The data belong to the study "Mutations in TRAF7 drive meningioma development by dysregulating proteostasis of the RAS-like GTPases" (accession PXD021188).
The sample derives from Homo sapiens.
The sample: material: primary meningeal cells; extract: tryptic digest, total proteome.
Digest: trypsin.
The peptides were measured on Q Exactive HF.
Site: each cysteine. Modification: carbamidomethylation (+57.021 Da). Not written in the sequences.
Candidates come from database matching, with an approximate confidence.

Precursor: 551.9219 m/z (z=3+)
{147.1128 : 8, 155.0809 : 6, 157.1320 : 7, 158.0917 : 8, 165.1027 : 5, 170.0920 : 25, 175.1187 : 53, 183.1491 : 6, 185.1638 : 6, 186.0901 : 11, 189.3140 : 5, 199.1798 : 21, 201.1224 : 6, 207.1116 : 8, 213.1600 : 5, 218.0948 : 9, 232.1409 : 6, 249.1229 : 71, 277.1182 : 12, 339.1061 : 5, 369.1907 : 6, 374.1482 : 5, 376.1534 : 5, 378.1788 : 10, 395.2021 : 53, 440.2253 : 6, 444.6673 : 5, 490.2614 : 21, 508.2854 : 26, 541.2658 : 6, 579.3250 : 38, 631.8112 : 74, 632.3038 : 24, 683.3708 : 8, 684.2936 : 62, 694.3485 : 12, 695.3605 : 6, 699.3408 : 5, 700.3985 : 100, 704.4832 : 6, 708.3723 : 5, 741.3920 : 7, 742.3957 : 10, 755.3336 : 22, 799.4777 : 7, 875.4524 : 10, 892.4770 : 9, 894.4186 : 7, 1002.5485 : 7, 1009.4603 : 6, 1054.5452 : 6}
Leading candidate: FEDPRDAEDAIYGR
Estimated confidence: confident, 99%
Modified residues: none; Chemical formula: C71H104N20O26; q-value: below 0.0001; Protein match: Serine/arginine-rich splicing factor 9 (SRSF9, Q13242); Organism: Homo sapiens; Residues whose order the peaks leave open: F1-E2, P4-R5, A7-E8
Fragment annotation:
- y1-NH3, 158.0917
- y1, 175.1187
- y2, 232.1409
- a2, 249.1229
- b2, 277.1182
- DPR internal, 369.1907
- y3-NH3, 378.1788
- y3, 395.2021
- PRDA internal, 440.2253
- y4, 508.2854
- y5, 579.3250
- y11²⁺, 631.8112
- PRDAED internal, 684.2936
- y6, 694.3485
- y8, 894.4186
- y9, 1009.4603